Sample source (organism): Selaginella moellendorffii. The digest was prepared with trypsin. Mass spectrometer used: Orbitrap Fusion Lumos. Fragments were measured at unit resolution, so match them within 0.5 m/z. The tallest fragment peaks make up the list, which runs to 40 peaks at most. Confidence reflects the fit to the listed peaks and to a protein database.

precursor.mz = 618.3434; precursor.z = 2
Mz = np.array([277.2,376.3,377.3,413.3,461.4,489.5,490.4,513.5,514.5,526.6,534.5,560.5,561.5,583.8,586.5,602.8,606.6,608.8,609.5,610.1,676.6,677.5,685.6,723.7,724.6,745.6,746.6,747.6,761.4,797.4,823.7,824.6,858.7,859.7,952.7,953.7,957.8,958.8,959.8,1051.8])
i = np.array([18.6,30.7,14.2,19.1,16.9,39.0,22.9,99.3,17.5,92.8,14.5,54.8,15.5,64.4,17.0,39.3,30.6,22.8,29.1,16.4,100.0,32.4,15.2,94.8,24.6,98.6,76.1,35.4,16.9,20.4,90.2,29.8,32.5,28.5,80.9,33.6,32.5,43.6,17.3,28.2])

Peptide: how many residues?
It contains 11 residues.

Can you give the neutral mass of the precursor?
1234.672 Da. Working: subtract the proton mass 1.00728 from the m/z, then multiply by 2.

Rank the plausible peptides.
{"ALVEFYPLAGR": "99%"}

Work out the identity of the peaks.
513.5: y5; 676.6: y6; 823.7: y7; 952.7: y8; 1051.8: y9; 526.6: y9++; 413.3: b4; 560.5: b5; 723.7: b6; 609.5: precursor-H2O++; 514.5: y5 isotope; 561.5: b5 isotope; 677.5: y6 isotope; 724.6: b6 isotope; 824.6: y7 isotope; 953.7: y8 isotope

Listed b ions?
b4, b5 and b6.

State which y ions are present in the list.
y5, y6, y7, y8 and y9.

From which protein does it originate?
Uncharacterized protein (SELMODRAFT_447064, D8SWD1), residues 504 to 514 (other genes whose proteins hold it: 4).